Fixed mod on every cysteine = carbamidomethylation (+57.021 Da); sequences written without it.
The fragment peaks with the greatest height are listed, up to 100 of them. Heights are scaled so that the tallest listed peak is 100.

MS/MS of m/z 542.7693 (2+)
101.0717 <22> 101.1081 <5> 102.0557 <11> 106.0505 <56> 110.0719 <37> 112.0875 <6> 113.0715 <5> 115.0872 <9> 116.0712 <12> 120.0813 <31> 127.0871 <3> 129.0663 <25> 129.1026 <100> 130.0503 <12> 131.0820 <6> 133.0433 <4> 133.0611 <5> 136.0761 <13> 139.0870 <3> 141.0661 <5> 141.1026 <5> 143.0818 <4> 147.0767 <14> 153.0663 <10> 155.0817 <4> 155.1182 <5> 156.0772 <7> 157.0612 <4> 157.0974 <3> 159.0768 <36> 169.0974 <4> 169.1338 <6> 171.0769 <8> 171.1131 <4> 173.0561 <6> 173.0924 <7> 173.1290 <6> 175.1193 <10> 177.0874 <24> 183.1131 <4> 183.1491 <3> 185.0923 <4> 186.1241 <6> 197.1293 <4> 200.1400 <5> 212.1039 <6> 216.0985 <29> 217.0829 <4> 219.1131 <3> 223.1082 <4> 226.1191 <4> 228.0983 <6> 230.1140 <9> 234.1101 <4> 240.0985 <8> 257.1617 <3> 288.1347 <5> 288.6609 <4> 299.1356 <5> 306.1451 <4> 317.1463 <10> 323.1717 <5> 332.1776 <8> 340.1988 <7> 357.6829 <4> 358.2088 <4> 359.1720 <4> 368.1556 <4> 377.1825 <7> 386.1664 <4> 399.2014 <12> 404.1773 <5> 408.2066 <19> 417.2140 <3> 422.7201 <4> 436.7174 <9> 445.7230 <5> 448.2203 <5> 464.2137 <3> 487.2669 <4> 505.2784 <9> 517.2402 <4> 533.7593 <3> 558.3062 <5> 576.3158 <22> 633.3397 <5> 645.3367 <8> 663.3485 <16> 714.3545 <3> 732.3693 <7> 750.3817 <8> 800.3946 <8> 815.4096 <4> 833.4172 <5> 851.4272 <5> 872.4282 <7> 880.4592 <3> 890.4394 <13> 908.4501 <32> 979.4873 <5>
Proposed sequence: KAGTFASSTGAS
Certainty: firm, 99%
Mods: none | Mass error: +4.0 ppm | Bond coverage: 10 of 11 | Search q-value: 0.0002 | Neutral mass: 1083.524 Da
Ion assignments:
AG-28 internal: 101.0717
a(1): 101.1081
y(1): 106.0505
Imm-F: 120.0813
AG internal: 129.0663
y(2)-18: 159.0768
y(2): 177.0874
b(2)-17: 183.1131
b(2): 200.1400
AGT-18 internal: 212.1039
y(3)-18: 216.0985
FA internal: 219.1131
AGT internal: 230.1140
y(3): 234.1101
b(3): 257.1617
GTF-18 internal: 288.1347
b(6)^2+: 288.6609
GTF internal: 306.1451
y(4)-18: 317.1463
b(7)-18^2+: 323.1717
b(7)^2+: 332.1776
b(4)-18: 340.1988
b(4): 358.2088
AGTF internal: 377.1825
y(5)-18: 404.1773
b(9)-18^2+: 417.2140
b(10)-18^2+: 445.7230
b(5)-18: 487.2669
b(5): 505.2784
p-18^2+: 533.7593
b(6)-18: 558.3062
b(6): 576.3158
b(7)-18: 645.3367
b(7): 663.3485
b(8)-18: 732.3693
b(8): 750.3817
b(9)-18: 833.4172
b(9): 851.4272
a(10): 880.4592
b(10)-18: 890.4394
b(10): 908.4501
b(11): 979.4873

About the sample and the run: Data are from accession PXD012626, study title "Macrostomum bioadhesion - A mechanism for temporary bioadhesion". The biological material was derived from Macrostomum lignano. The protease used was Lys-N. Run on Q Exactive, fragmented with HCD.